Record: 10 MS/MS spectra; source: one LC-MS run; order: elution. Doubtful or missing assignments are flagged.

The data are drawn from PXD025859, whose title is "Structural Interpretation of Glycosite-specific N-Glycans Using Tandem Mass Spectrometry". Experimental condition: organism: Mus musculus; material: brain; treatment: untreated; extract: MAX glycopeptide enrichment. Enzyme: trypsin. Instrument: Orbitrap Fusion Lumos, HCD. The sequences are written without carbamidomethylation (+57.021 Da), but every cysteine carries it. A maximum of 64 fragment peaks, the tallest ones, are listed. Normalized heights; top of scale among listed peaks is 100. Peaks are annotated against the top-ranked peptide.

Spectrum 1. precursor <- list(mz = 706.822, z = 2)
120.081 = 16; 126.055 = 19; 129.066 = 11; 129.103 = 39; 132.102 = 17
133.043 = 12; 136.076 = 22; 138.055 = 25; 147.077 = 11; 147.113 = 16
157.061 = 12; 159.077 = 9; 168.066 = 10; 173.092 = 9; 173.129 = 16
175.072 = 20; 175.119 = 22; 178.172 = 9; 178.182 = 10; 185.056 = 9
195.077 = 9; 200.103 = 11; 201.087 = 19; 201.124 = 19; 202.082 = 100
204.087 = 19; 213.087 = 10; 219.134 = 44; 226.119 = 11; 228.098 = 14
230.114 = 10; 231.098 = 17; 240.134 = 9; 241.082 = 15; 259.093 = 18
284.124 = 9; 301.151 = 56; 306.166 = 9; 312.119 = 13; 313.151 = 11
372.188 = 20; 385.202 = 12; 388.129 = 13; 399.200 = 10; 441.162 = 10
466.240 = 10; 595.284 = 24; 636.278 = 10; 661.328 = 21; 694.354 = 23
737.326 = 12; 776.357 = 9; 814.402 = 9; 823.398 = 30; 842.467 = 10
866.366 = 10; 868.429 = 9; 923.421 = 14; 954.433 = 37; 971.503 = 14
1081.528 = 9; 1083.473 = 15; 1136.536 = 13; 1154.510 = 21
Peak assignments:
y1+ 132.102
imm. C(cam) 133.043
b2-NH3+ 185.056
y2-H2O+ 201.124
b2+ 202.082
y2+ 219.134
b3-NH3+ 284.124
b3+ 301.151
y3+ 306.166
b4+ 372.188
Peptide candidates:
1. SNVASTAACSSASSL 0.95
Likely interfering peptide: EEAQMEVEQYR, 2+, precursor 706.31. Ions: y1+ 175.119, b2+ 259.093, y3+ 466.240, y4+ 595.284, y5+ 694.354, y6+ 823.398, y7+ 954.433

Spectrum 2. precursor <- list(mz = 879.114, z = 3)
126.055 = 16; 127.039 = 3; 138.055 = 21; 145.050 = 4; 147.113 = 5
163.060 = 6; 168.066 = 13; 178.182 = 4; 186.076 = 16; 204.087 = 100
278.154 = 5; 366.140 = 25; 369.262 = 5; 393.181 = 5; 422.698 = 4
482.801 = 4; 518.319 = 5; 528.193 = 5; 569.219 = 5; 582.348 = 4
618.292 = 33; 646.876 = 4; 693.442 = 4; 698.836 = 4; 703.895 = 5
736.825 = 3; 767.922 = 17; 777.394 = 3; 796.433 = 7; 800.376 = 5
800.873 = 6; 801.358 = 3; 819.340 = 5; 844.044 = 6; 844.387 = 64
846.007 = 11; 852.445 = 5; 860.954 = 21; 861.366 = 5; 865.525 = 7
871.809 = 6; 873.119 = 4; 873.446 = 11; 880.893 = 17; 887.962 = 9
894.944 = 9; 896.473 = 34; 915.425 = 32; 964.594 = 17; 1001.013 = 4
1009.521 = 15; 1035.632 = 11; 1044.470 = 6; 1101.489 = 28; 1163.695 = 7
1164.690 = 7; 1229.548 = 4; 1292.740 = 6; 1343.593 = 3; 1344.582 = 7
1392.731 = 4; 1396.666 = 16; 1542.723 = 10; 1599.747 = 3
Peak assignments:
y1+ 147.113
y2+ 278.154
b3+ 369.262
y3+ 393.181
y7++ 422.698
b9++ 482.801
b10++ 518.319
b11++ 582.348
y5+ 618.292
b12++ 646.876
b6+ 693.442
b13++ 703.895
y13++ 736.825
b14++ 767.922
b15++ 796.433
y7+ 844.387
b16-NH3++ 852.445
b16++ 860.954
b8+ 865.525
b17-NH3++ 887.962
b17++ 896.473
y8+ 915.425
b9+ 964.594
b19-NH3++ 1001.013
b19++ 1009.521
b10+ 1035.632
y9+ 1044.470
y10+ 1101.489
b11+ 1163.695
b11+ M+1 1164.690
y11+ 1229.548
b12+ 1292.740
y12+ 1343.593
Peptide candidates:
1. VLRPQVTAVAQQ[Deamidated]NQGEAPEPQDMK 0.90

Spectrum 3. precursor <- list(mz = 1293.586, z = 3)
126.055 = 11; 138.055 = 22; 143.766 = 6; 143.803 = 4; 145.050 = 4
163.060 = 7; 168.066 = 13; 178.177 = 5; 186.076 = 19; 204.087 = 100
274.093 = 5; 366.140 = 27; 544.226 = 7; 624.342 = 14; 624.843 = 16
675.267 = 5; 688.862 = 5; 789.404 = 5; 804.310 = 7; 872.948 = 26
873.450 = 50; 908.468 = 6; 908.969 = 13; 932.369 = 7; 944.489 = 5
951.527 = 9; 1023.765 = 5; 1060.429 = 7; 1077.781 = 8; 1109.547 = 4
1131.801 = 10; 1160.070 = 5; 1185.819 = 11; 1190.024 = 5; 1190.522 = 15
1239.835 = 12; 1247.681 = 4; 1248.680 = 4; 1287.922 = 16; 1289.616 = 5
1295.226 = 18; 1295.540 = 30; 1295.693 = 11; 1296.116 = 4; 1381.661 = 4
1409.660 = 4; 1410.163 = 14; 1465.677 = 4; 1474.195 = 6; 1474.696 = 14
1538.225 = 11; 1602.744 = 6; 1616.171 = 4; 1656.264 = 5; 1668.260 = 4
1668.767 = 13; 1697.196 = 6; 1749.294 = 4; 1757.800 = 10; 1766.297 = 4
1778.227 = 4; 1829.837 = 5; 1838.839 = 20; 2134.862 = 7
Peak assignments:
b5+ 544.226
y12++ 624.843
b6+ 675.267
y15++ 789.404
b7+ 804.310
y17++ 873.450
y18++ 908.969
b9+ 932.369
y19++ 944.489
y9+ 951.527
b10+ 1060.429
y23++ 1109.547
y24++ 1160.070
y12+ 1248.680
prec-NH3+++ 1287.922
y29++ 1381.661
y30++ 1410.163
y31-NH3++ 1465.677
y31++ 1474.195
y31++ M+1 1474.696
y33++ 1538.225
y34++ 1602.744
y35++ 1668.260
y35++ M+1 1668.767
Peptide candidates:
1. AEDEVMEGAQGGEDAATGDSAAAPAAEEPQ[Deamidated]APAENAPKPK 0.60
2. something else 0.40

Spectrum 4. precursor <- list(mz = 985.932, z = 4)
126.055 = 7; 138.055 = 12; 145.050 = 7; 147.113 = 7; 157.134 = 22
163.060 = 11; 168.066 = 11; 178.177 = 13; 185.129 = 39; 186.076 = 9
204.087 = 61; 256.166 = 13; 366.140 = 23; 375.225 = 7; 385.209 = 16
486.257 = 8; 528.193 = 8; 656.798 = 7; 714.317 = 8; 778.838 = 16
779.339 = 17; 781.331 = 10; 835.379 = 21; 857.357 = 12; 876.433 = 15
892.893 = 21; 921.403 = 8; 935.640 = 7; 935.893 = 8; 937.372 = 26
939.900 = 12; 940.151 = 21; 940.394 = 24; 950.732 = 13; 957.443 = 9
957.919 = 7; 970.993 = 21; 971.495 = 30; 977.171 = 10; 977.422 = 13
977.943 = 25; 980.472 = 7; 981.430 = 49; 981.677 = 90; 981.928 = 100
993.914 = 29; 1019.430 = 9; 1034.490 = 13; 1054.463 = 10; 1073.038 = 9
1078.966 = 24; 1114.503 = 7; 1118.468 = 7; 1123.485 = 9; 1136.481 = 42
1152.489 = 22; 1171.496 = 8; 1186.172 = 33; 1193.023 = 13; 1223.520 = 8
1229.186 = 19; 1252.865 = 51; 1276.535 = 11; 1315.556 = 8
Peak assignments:
y1+ 147.113
a2+ 157.134
b2+ 185.129
b3+ 256.166
b4+ 385.209
b5+ 486.257
b13++ 656.798
b14++ 714.317
b15++ 778.838
b15++ M+1 779.339
y7+ 781.331
b16++ 835.379
y16++ 857.357
b17++ 892.893
b18++ 921.403
y17++ 937.372
y35++++ 939.900
y35++++ M+1 940.151
y35++++ M+2 940.394
b19++ 977.943
prec-H2O++++ 981.430
prec-NH3++++ 981.677
prec-NH3++++ M+1 981.928
y18++ 993.914
b20++ 1034.490
y20++ 1078.966
b21++ 1114.503
y31+++ 1123.485
y21++ 1136.481
y32+++ 1152.489
y33+++ 1186.172
y22++ 1193.023
y34+++ 1229.186
y35+++ 1252.865
y36+++ 1276.535
Peptide candidates:
1. LAAETSQGQHMGTDELDGLLCGETN[Deamidated]GKDTESSGCWGK 0.80
2. something else 0.20

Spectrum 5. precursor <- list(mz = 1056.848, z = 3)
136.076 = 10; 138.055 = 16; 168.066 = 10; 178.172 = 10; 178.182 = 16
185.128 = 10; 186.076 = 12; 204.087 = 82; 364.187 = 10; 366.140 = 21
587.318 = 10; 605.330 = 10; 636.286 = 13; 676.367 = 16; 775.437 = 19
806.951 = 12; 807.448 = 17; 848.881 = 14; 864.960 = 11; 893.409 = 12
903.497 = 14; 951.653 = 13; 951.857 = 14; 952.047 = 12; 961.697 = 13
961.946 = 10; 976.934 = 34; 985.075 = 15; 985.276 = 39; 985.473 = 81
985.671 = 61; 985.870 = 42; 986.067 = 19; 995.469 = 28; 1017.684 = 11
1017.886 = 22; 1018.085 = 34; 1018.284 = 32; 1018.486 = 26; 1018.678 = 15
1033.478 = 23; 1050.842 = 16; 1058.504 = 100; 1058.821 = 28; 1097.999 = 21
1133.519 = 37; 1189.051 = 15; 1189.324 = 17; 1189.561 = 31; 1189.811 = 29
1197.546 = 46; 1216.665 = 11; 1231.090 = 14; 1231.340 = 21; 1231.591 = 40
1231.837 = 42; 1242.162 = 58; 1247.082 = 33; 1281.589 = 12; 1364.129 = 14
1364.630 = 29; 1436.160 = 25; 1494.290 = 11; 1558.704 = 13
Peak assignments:
imm. Y 136.076
b2+ 185.128
b6-H2O+ 587.318
b6+ 605.330
b7+ 676.367
b8+ 775.437
b9+ 903.497
y17++ 976.934
y27+++ 995.469
y18++ 1033.478
prec-H2O+++ 1050.842
y19++ 1097.999
y20++ 1133.519
y21++ 1197.546
b12+ 1216.665
y22++ 1247.082
y24++ 1364.129
y24++ M+1 1364.630
y26++ 1436.160
Peptide candidates:
1. ALLGSYAVQAELGDYDAEEHVGNYVSELR 0.90

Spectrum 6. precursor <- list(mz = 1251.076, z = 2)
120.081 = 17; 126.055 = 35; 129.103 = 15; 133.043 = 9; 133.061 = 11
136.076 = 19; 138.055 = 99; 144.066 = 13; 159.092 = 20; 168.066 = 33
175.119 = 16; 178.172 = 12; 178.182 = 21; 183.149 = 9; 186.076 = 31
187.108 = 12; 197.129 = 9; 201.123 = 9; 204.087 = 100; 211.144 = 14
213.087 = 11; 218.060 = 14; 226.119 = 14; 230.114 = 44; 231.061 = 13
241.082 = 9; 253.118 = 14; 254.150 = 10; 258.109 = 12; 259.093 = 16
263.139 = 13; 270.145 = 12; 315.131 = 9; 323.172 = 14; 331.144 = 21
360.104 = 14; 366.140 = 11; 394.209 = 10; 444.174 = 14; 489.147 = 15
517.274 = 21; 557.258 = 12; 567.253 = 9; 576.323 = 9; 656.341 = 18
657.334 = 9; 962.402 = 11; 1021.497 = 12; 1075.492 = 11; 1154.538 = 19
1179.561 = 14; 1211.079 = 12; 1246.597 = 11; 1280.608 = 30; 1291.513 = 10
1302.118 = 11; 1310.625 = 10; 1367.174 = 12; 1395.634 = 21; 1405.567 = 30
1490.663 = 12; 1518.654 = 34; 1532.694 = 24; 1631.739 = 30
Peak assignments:
imm. F 120.081
imm. C(cam) 133.043
imm. Y 136.076
y2+ 253.118
b3+ 315.131
b4+ 444.174
b5+ 557.258
b19++ 1075.492
b11+ 1291.513
b12+ 1405.567
a13+ 1490.663
b13+ 1518.654
y14-NH3+ 1532.694
b14+ 1631.739
Peptide candidates:
1. ADQELMTYSHDNIICGITSVSF 0.90

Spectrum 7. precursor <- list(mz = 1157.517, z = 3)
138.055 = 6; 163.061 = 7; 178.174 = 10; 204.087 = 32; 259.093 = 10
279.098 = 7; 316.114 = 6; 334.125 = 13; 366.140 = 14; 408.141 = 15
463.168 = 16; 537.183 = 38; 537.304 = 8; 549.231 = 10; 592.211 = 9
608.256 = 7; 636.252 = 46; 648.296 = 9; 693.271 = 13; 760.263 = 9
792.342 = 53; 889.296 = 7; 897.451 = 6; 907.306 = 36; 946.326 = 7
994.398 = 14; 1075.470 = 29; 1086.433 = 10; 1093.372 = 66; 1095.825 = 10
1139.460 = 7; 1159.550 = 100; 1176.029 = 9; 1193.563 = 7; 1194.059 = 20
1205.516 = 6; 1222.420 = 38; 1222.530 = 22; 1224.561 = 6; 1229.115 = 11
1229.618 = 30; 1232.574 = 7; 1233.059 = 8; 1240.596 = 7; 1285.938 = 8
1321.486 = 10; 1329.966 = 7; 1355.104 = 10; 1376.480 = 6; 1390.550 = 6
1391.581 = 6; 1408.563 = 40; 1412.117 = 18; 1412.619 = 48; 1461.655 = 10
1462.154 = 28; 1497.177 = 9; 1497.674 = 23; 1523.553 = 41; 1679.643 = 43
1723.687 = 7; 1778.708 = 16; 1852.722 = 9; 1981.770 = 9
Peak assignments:
b5+ 549.231
b6+ 648.296
y20++ 1176.029
y21++ 1232.574
y24++ 1412.117
y24++ M+1 1412.619
y25++ 1461.655
y25++ M+1 1462.154
y26++ 1497.177
y26++ M+1 1497.674
Peptide candidates:
1. ADYQAVDDEIEANIEEIDAN[Deamidated]EEDIDDGFRR 0.30
2. ADYQAVDDEIEAN[Deamidated]IEEIDANEEDIDDGFRR 0.20
3. something else 0.50

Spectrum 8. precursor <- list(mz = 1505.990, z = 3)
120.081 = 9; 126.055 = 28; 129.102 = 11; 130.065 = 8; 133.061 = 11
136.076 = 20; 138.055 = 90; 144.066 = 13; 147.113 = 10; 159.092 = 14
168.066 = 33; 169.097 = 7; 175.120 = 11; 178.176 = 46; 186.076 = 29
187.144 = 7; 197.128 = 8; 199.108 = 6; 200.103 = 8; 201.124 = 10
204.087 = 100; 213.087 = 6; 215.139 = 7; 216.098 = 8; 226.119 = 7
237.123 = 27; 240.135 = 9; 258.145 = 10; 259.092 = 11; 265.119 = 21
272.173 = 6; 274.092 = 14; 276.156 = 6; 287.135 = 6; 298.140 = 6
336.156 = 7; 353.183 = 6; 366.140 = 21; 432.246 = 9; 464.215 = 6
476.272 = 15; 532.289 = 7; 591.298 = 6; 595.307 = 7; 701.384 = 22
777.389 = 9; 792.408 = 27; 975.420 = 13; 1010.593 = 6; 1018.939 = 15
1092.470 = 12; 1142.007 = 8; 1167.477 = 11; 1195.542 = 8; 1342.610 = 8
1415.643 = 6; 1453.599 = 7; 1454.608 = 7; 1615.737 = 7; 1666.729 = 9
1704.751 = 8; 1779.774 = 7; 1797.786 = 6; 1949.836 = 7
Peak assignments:
imm. F 120.081
y1-H2O+ 129.102
imm. Y 136.076
y1+ 147.113
imm. W 159.092
a2+ 237.123
y2-H2O+ 258.145
b2+ 265.119
y2+ 276.156
AQS internal 287.135
b3+ 336.156
b4+ 464.215
y4+ 476.272
y5+ 591.298
y17++ 975.420
y18++ 1018.939
y19++ 1092.470
y20++ 1142.007
y10+ 1167.477
y14+ 1666.729
y17+ 1949.836
Peptide candidates:
1. TYAQSQGWWTGDDEFNFAQVFSPADDRLDCCAGQDSLEK picked at isotope +1 0.80
2. something else 0.20

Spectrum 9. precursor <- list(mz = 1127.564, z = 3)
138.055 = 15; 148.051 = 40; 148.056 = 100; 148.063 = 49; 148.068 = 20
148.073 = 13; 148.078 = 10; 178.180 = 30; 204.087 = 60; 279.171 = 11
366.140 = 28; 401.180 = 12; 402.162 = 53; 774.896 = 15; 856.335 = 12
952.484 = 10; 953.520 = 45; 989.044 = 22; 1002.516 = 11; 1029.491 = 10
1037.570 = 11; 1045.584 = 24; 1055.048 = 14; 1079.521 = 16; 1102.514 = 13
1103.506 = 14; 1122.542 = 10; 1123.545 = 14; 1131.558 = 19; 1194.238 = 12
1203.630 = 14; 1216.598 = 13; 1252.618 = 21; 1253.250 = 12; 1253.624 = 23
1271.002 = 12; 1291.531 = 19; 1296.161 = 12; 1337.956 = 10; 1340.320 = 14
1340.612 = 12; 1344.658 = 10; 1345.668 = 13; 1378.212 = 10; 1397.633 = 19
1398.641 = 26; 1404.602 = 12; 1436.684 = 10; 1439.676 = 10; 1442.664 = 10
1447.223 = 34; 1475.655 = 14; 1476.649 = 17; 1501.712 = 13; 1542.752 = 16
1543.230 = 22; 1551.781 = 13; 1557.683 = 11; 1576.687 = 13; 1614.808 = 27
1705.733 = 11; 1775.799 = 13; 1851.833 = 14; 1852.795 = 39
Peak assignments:
y1-H2O+ 148.078
y2+ 279.171
b18++ 953.520
b19++ 989.044
b20++ 1045.584
y11+ 1291.531
b25++ 1296.161
y12+ 1404.602
y13+ 1475.655
y13+ M+1 1476.649
b29-H2O++ 1542.752
b29-NH3++ 1543.230
b29++ 1551.781
y16+ 1775.799
Peptide candidates:
1. IQLVSSTPHELSISISNVALADEGEYTCSIF 0.60
2. something else 0.40

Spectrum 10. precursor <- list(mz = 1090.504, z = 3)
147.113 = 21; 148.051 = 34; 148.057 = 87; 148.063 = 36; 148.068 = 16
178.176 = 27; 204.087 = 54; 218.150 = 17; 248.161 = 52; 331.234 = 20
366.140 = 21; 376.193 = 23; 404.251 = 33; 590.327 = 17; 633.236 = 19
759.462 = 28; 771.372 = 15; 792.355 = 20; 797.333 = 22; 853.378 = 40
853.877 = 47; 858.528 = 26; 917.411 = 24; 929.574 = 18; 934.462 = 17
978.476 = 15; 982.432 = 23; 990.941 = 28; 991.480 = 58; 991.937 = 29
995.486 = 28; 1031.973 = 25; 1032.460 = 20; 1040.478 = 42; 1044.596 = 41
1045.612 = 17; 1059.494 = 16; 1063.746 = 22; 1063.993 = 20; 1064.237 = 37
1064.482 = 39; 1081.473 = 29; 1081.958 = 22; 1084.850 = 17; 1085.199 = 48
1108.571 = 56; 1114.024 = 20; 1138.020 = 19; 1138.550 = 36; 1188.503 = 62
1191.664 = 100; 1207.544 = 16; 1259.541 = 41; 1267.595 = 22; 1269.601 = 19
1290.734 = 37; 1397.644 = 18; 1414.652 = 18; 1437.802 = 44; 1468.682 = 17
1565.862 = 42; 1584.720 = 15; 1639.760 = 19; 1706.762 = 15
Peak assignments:
y1+ 147.113
y2+ 248.161
y4+ 404.251
y5+ 590.327
y8+ 934.462
y9+ 991.480
b9+ 995.486
y19++ 1081.473
b10+ 1108.571
y20++ 1138.020
y10+ 1138.550
y11+ 1267.595
b15+ 1639.760
Peptide candidates:
1. SGTIFDNFLITN[Deamidated]DEAYAEEFGNETWGVTK 0.65
2. something else 0.35